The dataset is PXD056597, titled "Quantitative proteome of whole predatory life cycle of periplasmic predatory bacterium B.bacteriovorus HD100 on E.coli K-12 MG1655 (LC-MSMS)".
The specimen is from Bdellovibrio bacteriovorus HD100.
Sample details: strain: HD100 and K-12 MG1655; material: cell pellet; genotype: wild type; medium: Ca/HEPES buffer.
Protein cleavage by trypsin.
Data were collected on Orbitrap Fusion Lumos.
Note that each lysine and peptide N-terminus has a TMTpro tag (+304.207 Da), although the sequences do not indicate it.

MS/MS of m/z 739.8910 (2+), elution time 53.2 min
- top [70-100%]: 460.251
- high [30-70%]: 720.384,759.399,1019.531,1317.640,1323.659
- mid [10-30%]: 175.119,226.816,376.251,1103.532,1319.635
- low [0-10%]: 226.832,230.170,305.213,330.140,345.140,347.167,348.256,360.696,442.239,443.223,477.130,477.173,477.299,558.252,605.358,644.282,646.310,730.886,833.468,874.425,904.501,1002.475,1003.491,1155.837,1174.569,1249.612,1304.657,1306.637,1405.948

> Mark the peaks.
y1 +R = 175.119 | y3 +GD = 347.167 | y4 +I = 460.251 | y6 +AD = 646.310 | y7 +L = 759.399 | y8 +D = 874.425 | y9 +Q = 1002.475 | y10 +T = 1103.532 | b1 +A = 376.251 | b2 +T = 477.299 | b3 +Q = 605.358 | b4 +D = 720.384 | b5 +L = 833.468 | b6 +A = 904.501 | b7 +D = 1019.531 | b10 +IGD = 1304.657 | y3-NH3 = 330.140 | y4-H2O = 442.239 | y4-NH3 = 443.223 | y5-NH3 = 558.252 | a1 = 348.256 | precursor-H2O²⁺ = 730.886 | internal TQD = 345.140 | cleaved tag = 305.213

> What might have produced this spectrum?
{"ATQDLADIGDR": "99%"}

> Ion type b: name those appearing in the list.
b1, b2, b3, b4, b5, b6, b7 and b10.

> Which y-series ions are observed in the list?
y1, y3, y4, y6, y7, y8, y9 and y10.

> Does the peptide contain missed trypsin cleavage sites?
Missed sites: 0.

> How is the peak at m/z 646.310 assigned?
You are looking at y6 at m/z 646.310, which corresponds to the last 6 residues (ADIGDR), charge 1+.